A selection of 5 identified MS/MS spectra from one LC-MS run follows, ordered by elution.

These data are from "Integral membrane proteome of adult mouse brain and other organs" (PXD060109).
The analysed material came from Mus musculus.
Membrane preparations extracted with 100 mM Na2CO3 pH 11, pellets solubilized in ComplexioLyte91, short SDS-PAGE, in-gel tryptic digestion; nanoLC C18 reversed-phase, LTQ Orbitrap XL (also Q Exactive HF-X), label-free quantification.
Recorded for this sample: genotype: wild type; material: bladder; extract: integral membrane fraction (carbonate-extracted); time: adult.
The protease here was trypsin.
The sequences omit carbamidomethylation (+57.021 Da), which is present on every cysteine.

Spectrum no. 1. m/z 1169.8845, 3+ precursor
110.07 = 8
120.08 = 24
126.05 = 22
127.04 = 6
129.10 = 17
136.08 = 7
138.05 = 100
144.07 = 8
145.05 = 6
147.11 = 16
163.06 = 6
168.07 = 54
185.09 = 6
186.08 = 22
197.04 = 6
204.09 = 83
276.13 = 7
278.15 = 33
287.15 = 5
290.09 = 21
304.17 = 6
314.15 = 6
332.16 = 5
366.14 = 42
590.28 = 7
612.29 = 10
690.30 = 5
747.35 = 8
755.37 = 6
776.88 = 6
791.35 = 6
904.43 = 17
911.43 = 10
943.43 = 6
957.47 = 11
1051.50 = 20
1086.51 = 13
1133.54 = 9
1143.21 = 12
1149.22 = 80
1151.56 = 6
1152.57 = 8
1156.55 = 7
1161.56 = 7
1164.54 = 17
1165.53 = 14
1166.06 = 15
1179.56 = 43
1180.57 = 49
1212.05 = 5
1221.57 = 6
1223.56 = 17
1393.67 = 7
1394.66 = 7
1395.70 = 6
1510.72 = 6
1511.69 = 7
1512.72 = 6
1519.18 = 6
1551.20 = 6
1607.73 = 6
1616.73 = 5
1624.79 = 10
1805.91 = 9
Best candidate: FRCPETLFQPSFIGM[+15.9949]ESAGIHETTYNSIMK 90%
Marked peaks:
ion	m/z
imm H	110.07
imm F	120.08
y1-18	129.10
imm Y	136.08
y1	147.11
y2	278.15
b2-17	287.15
b2	304.17
internal-PSF-18	314.15
internal-PSF	332.16
b9^2+	590.28
y10^2+	612.29
b5	690.30
b12-17^2+	747.35
y6	755.37
b6	791.35
b7	904.43
y8	957.47
b8	1051.50
y9	1086.51
a9	1151.56
a9 iso1	1152.57
b9-18	1161.56
b9	1179.56
b9 iso1	1180.57
y10	1223.56
y12	1393.67
y12 iso1	1394.66
b12	1510.72

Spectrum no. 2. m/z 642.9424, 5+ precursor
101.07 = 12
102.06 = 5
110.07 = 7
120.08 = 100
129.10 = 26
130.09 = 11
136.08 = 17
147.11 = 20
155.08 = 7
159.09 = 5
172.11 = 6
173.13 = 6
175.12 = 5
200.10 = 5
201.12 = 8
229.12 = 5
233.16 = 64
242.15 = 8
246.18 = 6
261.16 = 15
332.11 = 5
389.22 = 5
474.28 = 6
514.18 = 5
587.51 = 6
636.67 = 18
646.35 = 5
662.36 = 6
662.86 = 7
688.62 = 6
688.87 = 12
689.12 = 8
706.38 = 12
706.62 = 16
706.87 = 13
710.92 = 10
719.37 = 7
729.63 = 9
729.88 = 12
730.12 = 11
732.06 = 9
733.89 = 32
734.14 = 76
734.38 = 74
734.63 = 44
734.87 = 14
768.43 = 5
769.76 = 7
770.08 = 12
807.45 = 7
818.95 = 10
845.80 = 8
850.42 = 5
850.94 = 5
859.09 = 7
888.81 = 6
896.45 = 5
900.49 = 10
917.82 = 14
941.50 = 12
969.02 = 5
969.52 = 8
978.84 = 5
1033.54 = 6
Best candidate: FLQASEDLLKEHYTDLKDRPFFTGLVK 99%
Marked peaks:
ion	m/z
imm Q	101.07
imm E	102.06
imm H	110.07
imm F	120.08
y1-18	129.10
y1-17	130.09
imm Y	136.08
y1	147.11
internal-QA-28	172.11
internal-QA	200.10
internal-DL-28	201.12
internal-DL	229.12
a2	233.16
internal-LQ	242.15
y2	246.18
b2	261.16
internal-SED	332.11
b3	389.22
y12^3+	474.28
y16^3+	646.35
y12^2+	710.92
y18^3+	732.06
y13^2+	768.43
y19^3+	769.76
y19^3+ iso1	770.08
y20^3+	807.45
y14^2+	818.95
y21^3+	845.80
y22^3+	888.81
y15^2+	900.49
y23^3+	917.82
y24^3+	941.50
y16^2+	969.02
y16^2+ iso1	969.52
y17^2+	1033.54

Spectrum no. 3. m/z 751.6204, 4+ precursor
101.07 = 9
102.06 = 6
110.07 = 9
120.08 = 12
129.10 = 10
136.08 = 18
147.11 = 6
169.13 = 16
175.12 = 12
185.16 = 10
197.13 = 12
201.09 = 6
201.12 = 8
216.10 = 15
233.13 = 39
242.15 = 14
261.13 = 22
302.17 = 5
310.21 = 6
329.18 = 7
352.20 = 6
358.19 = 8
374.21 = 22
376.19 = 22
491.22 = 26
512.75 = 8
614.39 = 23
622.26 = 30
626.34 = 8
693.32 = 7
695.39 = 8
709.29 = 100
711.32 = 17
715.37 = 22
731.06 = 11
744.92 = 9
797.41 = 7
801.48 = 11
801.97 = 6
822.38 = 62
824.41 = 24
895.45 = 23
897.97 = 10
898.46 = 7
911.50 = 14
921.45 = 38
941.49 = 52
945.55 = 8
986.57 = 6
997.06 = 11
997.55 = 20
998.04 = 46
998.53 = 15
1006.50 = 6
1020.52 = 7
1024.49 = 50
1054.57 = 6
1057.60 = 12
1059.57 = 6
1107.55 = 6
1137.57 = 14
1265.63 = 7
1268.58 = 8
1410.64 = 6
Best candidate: TLHETELAELQSQISDTSVVLSMDNSR 99%
Marked peaks:
ion	m/z
imm Q	101.07
imm E	102.06
imm H	110.07
y1	175.12
b2-18	197.13
internal-AE	201.09
internal-IS	201.12
internal-QS	216.10
internal-LQ	242.15
internal-LQS	329.18
b3	352.20
y3	376.19
y4	491.22
b9^2+	512.75
y5	622.26
b6-18	693.32
y6	709.29
b6	711.32
b14^2+	797.41
y7	822.38
b7	824.41
b8	895.45
y8	921.45
y9	1020.52
b9	1024.49
y10	1107.55
b10	1137.57
b11	1265.63
y13	1410.64

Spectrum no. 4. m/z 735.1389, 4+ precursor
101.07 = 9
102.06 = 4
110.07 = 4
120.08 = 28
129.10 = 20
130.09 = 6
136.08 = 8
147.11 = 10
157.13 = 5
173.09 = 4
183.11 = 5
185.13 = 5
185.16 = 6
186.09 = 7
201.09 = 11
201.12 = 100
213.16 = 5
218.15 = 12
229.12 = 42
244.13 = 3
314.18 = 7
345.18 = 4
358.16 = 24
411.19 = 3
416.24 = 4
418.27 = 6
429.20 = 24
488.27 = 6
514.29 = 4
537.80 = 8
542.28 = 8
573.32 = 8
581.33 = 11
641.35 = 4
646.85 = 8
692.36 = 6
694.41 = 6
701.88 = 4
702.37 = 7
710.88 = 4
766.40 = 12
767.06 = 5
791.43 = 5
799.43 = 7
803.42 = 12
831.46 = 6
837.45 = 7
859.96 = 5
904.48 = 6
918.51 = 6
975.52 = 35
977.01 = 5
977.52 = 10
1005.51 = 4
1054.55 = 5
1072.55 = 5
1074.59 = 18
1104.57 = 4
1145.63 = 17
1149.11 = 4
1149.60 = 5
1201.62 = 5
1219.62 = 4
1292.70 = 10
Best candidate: DLEALVTDKSFIGQQFAVGSHIYSIAK 99%
Marked peaks:
ion	m/z
imm Q	101.07
imm E	102.06
imm H	110.07
imm F	120.08
y1-18	129.10
y1-17	130.09
imm Y	136.08
y1	147.11
internal-AL-28	157.13
internal-EA-28	173.09
internal-AL	185.13
internal-LV-28	185.16
internal-GQ	186.09
internal-EA	201.09
a2	201.12
internal-LV	213.16
y2	218.15
b2	229.12
internal-DK	244.13
internal-TDK	345.18
b3	358.16
b4-18	411.19
y7^2+	416.24
y4	418.27
b4	429.20
y9^2+	488.27
a5	514.29
y10^2+	537.80
b5	542.28
y11^2+	573.32
y5	581.33
b6	641.35
y12^2+	646.85
y6	694.41
y13-18^2+	701.88
y13-17^2+	702.37
y13^2+	710.88
y21^3+	766.40
y22^3+	799.43
y15^2+	803.42
y7	831.46
y16^2+	859.96
y8	918.51
y9	975.52
y18^2+	977.01
y18^2+ iso1	977.52
b10-18	1054.55
b10	1072.55
y10	1074.59
y11	1145.63
b11-18	1201.62
b11	1219.62
y12	1292.70

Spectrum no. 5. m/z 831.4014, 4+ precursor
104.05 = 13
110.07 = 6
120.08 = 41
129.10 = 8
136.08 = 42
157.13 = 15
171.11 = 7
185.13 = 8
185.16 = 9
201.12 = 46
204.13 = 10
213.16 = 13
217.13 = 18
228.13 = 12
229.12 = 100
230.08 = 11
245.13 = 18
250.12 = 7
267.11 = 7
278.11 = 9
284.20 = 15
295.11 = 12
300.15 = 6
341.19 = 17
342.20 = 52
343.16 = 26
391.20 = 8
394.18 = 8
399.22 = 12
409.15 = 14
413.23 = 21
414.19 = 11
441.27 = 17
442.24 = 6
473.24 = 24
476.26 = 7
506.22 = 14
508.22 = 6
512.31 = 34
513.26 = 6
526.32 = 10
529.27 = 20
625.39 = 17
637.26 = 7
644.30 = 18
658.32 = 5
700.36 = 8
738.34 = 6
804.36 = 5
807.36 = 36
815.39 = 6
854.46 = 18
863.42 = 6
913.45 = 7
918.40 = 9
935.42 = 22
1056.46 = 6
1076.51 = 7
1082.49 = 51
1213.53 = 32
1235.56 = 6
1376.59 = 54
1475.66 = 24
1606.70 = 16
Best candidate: VEIVAINDPFIDLNYMVYMFQYDSTHGK 99%
Marked peaks:
ion	m/z
imm M	104.05
imm H	110.07
imm F	120.08
y1-18	129.10
imm Y	136.08
internal-AI-28	157.13
internal-VA	171.11
internal-AI	185.13
internal-IV-28	185.16
a2	201.12
y2	204.13
internal-IV	213.16
internal-PF-28	217.13
internal-IN	228.13
b2	229.12
internal-ND	230.08
internal-PF	245.13
internal-NY-28	250.12
internal-YM-28	267.11
internal-NY	278.11
internal-IVA	284.20
internal-YM	295.11
y3	341.19
b3	342.20
internal-IND	343.16
internal-LNY	391.20
internal-YMV	394.18
internal-NYM	409.15
b4	441.27
y4	442.24
internal-DPFI	473.24
internal-DLNY	506.22
internal-NYMV	508.22
b5	512.31
y5	529.27
b6	625.39
y6	644.30
internal-PFIDLN	700.36
y12^2+	738.34
y7	807.36
b8	854.46
y8-17	918.40
y8	935.42
y17^2+	1056.46
y9	1082.49
y10	1213.53
y11	1376.59
y12	1475.66
y13	1606.70